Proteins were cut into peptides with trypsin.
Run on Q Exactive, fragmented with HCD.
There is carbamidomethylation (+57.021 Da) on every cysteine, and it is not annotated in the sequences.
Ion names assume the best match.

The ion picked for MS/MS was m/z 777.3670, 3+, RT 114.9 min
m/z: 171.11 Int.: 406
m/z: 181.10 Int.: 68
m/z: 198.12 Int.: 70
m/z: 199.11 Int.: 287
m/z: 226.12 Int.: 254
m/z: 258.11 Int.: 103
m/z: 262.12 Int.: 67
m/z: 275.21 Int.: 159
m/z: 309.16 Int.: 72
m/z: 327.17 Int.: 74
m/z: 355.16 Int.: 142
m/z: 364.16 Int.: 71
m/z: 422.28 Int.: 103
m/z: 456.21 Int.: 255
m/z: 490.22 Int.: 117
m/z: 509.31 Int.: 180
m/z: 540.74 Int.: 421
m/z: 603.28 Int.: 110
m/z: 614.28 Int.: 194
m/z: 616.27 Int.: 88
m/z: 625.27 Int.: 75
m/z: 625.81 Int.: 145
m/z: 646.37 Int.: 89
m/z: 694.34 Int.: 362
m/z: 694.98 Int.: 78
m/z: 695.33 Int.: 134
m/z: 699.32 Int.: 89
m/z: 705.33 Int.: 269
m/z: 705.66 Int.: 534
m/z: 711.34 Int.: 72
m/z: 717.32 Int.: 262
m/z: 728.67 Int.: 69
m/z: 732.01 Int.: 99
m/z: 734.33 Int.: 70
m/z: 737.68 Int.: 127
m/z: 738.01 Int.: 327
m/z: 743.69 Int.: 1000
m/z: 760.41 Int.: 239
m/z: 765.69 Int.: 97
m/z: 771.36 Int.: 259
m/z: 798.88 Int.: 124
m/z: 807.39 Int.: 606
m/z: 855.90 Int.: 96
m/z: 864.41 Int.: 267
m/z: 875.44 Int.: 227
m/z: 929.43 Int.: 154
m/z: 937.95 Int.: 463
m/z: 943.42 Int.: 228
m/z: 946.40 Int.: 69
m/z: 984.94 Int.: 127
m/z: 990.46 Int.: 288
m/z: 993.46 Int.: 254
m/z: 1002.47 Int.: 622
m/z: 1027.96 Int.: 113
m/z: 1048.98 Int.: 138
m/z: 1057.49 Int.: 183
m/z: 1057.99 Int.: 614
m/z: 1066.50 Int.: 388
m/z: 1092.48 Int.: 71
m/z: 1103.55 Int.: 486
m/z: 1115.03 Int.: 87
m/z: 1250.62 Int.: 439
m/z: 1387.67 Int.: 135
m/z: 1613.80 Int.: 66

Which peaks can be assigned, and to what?
171.11 (a2), 181.10 (b2-H2O), 198.12 (int. PQ-CO), 199.11 (b2), 226.12 (int. PQ), 258.11 (int. QE), 262.12 (int. FN), 275.21 (y2), 309.16 (b3-H2O), 327.17 (b3), 355.16 (int. PQE), 364.16 (int. PEH), 422.28 (y3), 456.21 (b4), 509.31 (y4), 540.74 (b9++), 603.28 (b5), 614.28 (b10++), 616.27 (int. PQEFN), 625.81 (y10++), 646.37 (y5), 694.34 (y11++), 717.32 (b6), 743.69 (y18+++), 760.41 (y6), 771.36 (precursor-H2O+++), 798.88 (y13-NH3++), 807.39 (y13++), 855.90 (y14-NH3++), 864.41 (y14++), 875.44 (y7), 929.43 (y15-NH3++), 937.95 (y15++), 943.42 (b8), 946.40 (b16-NH3++), 990.46 (y8), 993.46 (y16-H2O++), 1002.47 (y16++), 1057.49 (y17-H2O++), 1057.99 (y17-NH3++), 1066.50 (y17++), 1103.55 (y9), 1115.03 (y18++), 1250.62 (y10), 1387.67 (y11)

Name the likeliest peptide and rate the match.
* TPQEFNPEHFLDDNHSFKK 0.99